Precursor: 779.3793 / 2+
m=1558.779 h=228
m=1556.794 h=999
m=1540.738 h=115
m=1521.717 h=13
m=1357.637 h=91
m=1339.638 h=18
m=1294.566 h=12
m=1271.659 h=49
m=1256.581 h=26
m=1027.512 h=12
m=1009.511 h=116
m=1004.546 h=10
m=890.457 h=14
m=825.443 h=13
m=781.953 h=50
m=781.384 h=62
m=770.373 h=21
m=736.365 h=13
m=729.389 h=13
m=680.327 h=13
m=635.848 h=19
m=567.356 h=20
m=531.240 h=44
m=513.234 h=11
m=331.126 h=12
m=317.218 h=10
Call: SLTNDW[+15.9949]EEHLAVK (prob. 90%)
Modifications: oxidation on W6
Chemical formula: C68H104N18O24
Share of listed intensity explained: 20%
Bonds covered: 6 of 12
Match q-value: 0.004
Protein: Heat shock protein HSP 90-alpha (Hsp90aa1, P07901)
Location: 316-328
Organism: Mus musculus
Neutral mass: 1556.744 Da
Stretches of unproven order: S1-L2, N4-D5, H9-L10, A11-K13
Ion assignments: 317.218 is y3; 567.356 is y5; 825.443 is y7; 1027.512 is y8; 1256.581 is y10; 1357.637 is y11; 531.240 is b5; 1009.511 is y8-H2O; 1339.638 is y11-H2O; 513.234 is b5-H2O; 1294.566 is b11-H2O; 770.373 is p-H2O++

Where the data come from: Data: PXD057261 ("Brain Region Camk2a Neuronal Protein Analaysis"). Sample organism: Mus musculus. Recorded for this sample: extract: BONCAT-labelled protein enrichment (DBCO beads). Digest: trypsin. The peptides were measured on timsTOF Pro.